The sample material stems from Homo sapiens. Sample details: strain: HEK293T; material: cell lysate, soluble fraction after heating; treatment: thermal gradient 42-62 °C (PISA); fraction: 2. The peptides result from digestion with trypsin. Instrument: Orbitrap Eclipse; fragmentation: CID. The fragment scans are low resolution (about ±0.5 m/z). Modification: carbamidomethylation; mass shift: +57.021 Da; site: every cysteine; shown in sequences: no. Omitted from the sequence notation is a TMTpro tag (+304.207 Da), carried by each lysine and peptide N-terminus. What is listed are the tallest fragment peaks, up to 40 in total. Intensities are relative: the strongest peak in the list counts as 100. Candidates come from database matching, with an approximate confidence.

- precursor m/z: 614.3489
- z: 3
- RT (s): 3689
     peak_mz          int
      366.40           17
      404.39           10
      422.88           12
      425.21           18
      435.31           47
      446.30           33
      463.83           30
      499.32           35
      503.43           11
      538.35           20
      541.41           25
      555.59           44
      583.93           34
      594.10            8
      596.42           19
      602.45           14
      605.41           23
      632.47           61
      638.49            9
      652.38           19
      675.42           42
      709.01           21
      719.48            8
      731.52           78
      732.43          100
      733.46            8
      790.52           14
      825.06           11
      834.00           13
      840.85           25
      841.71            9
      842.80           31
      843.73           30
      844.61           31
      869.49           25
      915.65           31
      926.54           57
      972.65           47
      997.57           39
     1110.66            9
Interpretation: VVEVLAGHGHLYSR - 99%
Chemical formula: C77[13C]7H134N22[15N]2O22; Theoretical neutral mass: 1840.0280 Da; Matched intensity: 82%; Cleavages seen: 13 of 13; Source protein: Fatty acid synthase (FASN, P49327); Neutral mass: 1840.025 Da; Residues whose order the peaks leave open: none
Ions assigned: 404.39 b1 | 422.88 b5^2 | 425.21 y3 | 435.31 y7^2 | 463.83 y8^2 | 499.32 y9^2 | 503.43 b2 | 538.35 y4 | 555.59 b8^2 | 583.93 b9^2 | 596.42 y11-H2O^2 | 605.41 y11^2 | 632.47 b3 | 652.38 b10^2 | 675.42 y5 | 709.01 b11^2 | 719.48 y13^2 | 731.52 b4 | 732.43 y6 | 733.46 y6 iso1 | 790.52 b12^2 | 825.06 b13-H2O^2 | 834.00 b13^2 | 844.61 b5 | 869.49 y7 | 915.65 b6 | 926.54 y8 | 972.65 b7 | 997.57 y9 | 1110.66 y10